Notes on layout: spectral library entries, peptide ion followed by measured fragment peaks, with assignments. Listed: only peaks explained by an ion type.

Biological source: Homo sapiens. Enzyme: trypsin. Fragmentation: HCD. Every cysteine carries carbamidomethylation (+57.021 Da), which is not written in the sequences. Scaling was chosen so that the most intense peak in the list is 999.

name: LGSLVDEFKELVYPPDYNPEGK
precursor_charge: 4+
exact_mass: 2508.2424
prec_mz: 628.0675
m_z: [136.076, 508.739, 919.417, 430.231, 1016.471, 120.081, 204.135, 1118.576, 460.213, 1231.660, 129.103, 258.146, 707.338, 822.365, 587.248, 861.438, 470.299, 102.056, 310.141, 171.113, 240.135, 1330.730, 147.113, 544.274, 371.230, 201.124, 490.195, 559.792, 215.140, 343.235, 442.303, 213.088, 173.129, 616.334, 357.214, 353.220, 901.410, 130.087, 243.135]
int: [999, 681, 553, 285, 180, 169, 149, 135, 128, 118, 116, 105, 105, 101, 91, 89, 78, 76, 71, 69, 67, 66, 64, 63, 55, 53, 50, 48, 46, 45, 44, 43, 41, 39, 35, 35, 33, 33, 32]
ann: ["immonium Y", "y9++", "y8", "y4", "y9", "immonium F", "y2", "b10", "y8++", "b11", "y1-H2O", "b3", "y6", "y7", "int PPDYN", "b8", "b5", "immonium E", "int PPD", "b2", "b3-H2O", "b12", "y1", "y5", "b4", "int SL", "int PDYN", "b10++", "int EL-CO", "a4", "a5", "int PD", "int SL-CO", "b11++", "int GSLV", "b4-H2O", "y8-H2O", "y1-NH3", "int EL"]
Reliability: very strong